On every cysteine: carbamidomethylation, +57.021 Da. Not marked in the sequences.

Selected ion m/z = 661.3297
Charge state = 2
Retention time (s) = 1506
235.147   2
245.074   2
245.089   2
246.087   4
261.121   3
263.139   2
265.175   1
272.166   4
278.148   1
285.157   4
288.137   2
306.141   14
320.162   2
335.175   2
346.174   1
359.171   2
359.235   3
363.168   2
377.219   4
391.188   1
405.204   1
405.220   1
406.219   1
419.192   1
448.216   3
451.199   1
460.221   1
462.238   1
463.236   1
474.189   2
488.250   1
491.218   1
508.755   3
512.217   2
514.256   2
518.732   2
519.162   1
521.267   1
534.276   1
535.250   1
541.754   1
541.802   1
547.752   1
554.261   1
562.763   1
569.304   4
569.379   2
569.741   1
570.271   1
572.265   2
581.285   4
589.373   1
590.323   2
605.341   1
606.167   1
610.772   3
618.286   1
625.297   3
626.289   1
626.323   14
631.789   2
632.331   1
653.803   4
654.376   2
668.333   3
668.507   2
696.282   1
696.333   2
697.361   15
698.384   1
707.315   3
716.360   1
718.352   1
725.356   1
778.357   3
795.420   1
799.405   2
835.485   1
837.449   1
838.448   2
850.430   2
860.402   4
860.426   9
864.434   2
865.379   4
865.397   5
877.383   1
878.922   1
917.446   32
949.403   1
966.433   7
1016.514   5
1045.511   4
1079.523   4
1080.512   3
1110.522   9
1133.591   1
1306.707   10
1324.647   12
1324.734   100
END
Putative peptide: AAYVGYAGPEAPR (very strong, 99%)
Share of listed intensity explained: 28%
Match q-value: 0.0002
Neutral mass: 1320.645 Da
Order not shown by the fragments: A1-Y3, P9-R13
Assignments:
- 569.304: y5
- 626.323: y6
- 697.361: y7
- 860.426: y8
- 917.446: y9
- 1016.514: y10
- 508.755: y10(2+)
- 306.141: b3
- 462.238: b5
- 625.297: b6
- 696.333: b7
- 581.285: y11-H2O(2+)
- 288.137: b3-H2O
- 278.148: a3
- 320.162: internal YVG

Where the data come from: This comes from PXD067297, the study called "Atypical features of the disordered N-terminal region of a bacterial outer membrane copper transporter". The sample was obtained from Caulobacter vibrioides NA1000. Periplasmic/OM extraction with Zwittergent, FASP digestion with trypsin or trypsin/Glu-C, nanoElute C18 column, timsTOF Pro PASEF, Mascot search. Recorded for this sample: strain: NA1000; medium: PYE. The proteins were cleaved with trypsin. The measurements were made on timsTOF Pro.